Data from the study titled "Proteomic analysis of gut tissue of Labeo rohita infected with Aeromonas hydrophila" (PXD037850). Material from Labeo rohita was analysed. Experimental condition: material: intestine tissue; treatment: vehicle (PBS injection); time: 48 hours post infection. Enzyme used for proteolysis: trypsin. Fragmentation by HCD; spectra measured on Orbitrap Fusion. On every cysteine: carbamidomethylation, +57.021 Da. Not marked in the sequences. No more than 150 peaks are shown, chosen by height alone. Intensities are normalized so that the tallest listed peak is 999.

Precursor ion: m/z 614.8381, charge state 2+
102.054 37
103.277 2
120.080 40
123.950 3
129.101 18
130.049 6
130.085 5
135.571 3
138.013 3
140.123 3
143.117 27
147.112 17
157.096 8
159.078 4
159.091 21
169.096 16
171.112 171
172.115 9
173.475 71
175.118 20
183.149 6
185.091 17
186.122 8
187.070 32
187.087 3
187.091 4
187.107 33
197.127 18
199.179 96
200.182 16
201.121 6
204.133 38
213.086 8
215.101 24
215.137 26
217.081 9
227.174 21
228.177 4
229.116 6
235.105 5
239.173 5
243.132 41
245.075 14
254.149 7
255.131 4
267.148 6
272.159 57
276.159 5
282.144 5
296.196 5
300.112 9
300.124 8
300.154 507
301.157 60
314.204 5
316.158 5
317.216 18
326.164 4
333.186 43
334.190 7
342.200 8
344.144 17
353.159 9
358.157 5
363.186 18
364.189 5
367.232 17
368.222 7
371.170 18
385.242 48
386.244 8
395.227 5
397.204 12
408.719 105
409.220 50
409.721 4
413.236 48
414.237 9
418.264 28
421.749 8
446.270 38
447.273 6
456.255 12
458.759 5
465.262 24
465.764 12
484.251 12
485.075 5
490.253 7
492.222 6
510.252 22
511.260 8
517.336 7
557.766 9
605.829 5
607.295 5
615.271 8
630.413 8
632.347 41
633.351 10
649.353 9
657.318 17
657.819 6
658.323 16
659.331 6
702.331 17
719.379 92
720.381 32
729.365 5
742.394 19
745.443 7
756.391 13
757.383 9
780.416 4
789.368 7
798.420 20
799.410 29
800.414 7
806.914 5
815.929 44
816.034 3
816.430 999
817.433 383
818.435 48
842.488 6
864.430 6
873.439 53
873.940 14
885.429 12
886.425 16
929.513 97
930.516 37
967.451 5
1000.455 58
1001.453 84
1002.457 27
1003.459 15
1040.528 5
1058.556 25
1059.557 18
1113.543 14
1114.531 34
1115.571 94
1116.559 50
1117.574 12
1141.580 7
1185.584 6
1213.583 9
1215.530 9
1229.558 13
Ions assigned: 175.118 -> y1 +R | 333.186 -> y3 +GT | 446.270 -> y4 +L | 632.347 -> y5 +W | 719.379 -> y6 +S | 816.430 -> y7 +P | 408.719 -> y7++ | 929.513 -> y8 +L | 465.262 -> y8++ | 1058.556 -> y9 +E | 1115.571 -> y10 +G | 171.112 -> b2 +LG | 300.154 -> b3 +E | 413.236 -> b4 +L | 316.158 -> y3-NH3 | 798.420 -> y7-H2O | 799.410 -> y7-NH3 | 456.255 -> y8-H2O++ | 282.144 -> b3-H2O | 395.227 -> b4-H2O | 143.117 -> a2 | 272.159 -> a3 | 385.242 -> a4 | 605.829 -> p-H2O++ | 157.096 -> int(PS-CO) | 185.091 -> int(PS) | 187.070 -> int(GE) | 215.137 -> int(EL-CO) | 243.132 -> int(EL) | 353.159 -> int(PSW-H2O) | 371.170 -> int(PSW) | 397.204 -> int(GELP) | 484.251 -> int(LPSW) | 102.054 -> imm(E) | 159.091 -> imm(W) | 172.115 -> b2 isotope | 301.157 -> b3 isotope | 334.190 -> y3 isotope | 386.244 -> a4 isotope | 409.220 -> y7++ isotope | 409.721 -> y7++ 2nd isotope | 414.237 -> b4 isotope | 447.273 -> y4 isotope | 465.764 -> y8++ isotope | 633.351 -> y5 isotope | 720.381 -> y6 isotope | 800.414 -> y7-NH3 isotope | 817.433 -> y7 isotope | 818.435 -> y7 2nd isotope | 930.516 -> y8 isotope | 1059.557 -> y9 isotope
Top hit: LGELPSWLGTR
Confidence in the match: 99%
Formula: C56H89N15O16 | Mass error: +0.4 ppm | Bonds covered: 9 of 10 | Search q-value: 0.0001 | Source protein: ATP synthase subunit mitochondrial-like protein (ROHU_013509, A0A498M8D4) | Neutral mass: 1227.662 Da | Stretches of unproven order: G9-T10
Likely co-fragmented peptide: VDFWRPDSPDLVTIGK (3+), giving 147.112 -> y1 | 204.133 -> y2 | 215.101 -> b2 | 317.216 -> y3 | 418.264 -> y4 | 630.413 -> y6 | 745.443 -> y7 | 842.488 -> y8 | 1003.459 -> b8 | 1215.530 -> b10